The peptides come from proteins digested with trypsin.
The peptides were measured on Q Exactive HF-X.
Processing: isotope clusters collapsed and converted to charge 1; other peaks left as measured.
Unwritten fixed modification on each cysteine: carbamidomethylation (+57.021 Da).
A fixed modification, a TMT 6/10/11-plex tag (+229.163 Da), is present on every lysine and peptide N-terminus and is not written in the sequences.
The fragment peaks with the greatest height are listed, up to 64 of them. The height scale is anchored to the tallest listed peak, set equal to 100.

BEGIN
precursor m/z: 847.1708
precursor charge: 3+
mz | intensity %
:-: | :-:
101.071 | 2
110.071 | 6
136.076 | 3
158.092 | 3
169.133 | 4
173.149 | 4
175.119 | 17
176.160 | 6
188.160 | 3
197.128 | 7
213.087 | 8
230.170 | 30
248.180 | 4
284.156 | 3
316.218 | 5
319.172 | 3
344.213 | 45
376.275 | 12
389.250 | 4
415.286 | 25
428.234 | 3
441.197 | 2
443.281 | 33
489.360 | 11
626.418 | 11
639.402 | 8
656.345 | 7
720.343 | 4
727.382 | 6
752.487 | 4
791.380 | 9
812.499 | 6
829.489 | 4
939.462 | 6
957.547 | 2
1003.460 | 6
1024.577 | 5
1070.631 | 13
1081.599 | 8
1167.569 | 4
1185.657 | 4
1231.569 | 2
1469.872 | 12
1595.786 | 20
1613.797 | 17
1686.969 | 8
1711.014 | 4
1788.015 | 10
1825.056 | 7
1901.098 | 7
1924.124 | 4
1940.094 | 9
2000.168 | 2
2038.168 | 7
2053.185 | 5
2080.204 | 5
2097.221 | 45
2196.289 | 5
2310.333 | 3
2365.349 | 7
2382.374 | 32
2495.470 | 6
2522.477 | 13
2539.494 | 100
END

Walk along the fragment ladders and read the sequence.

The precursor has m/z 847.1708 and charge 3+, which gives a neutral mass of 2538.491 Da.

y series | from C-terminus | start H2O + H+ (19.018):
y1 175.119: +156.101 = R
y3 389.250: +214.131 = a gap consistent with L/I + T
y? 829.489: +440.239 = a gap, left open
y? 957.547: +128.058 = Q
y? 1070.631: +113.084 = L/I
y? 1185.657: +115.026 = D
y? 1686.969: +501.312 = a gap, left open
y? 1788.015: +101.046 = T
y? 1901.098: +113.083 = L/I
y? 2000.168: +99.070 = V
y? 2097.221: +97.053 = P
y? 2196.289: +99.068 = V
From the final y ion to the full peptide (MH+): 343.21 = N with the terminal +229.16

Beginning at a proton (1.007), read the b ions from the N-terminus:
b1 344.213: +343.206 = N with the terminal +229.16
b2 443.281: +99.068 = V
b4 639.402: +196.121 = a gap consistent with P + V
b5 752.487: +113.085 = L/I
b? 1469.872: +717.385 = a gap, left open
b? 1711.014: +241.142 = a gap consistent with L/I + Q
b? 1825.056: +114.042 = N
b? 1924.124: +99.068 = V
b? 2038.168: +114.044 = N

b 2038.168 plus y 389.250 differs from the neutral mass plus two protons by 113.09 = L/I

These steps get as far as NVPVLT(501.312 Da)DLQNVNL(214.131 Da)R, leaving the gaps open. L stands for leucine or isoleucine, which have the same mass.

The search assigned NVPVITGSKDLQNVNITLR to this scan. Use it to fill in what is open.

GSK[TMT6plex] weighs 501.311, for the gap of 501.312.
TL weighs 214.132, for the gap of 214.131.
Its calculated mass is 2538.490 Da, and the precursor gives 2538.491.

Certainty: 0.99
Fragment matches:
- imm(Q), 101.071
- y1-NH3, 158.092
- int(VP-CO), 169.133
- y1, 175.119
- int(VP), 197.128
- intact tag, 230.170
- a1, 316.218
- b1, 344.213
- y3, 389.250
- a2, 415.286
- b2, 443.281
- b4, 639.402
- b5, 752.487
- y7, 829.489
- y8, 957.547
- y9, 1070.631
- y10, 1185.657
- b10, 1469.872
- y13, 1686.969
- b12, 1711.014
- y14, 1788.015
- b13, 1825.056
- y15, 1901.098
- b14, 1924.124
- y16, 2000.168
- b15, 2038.168
- y17-NH3, 2080.204
- y17, 2097.221
- y18, 2196.289
- prec, 2539.494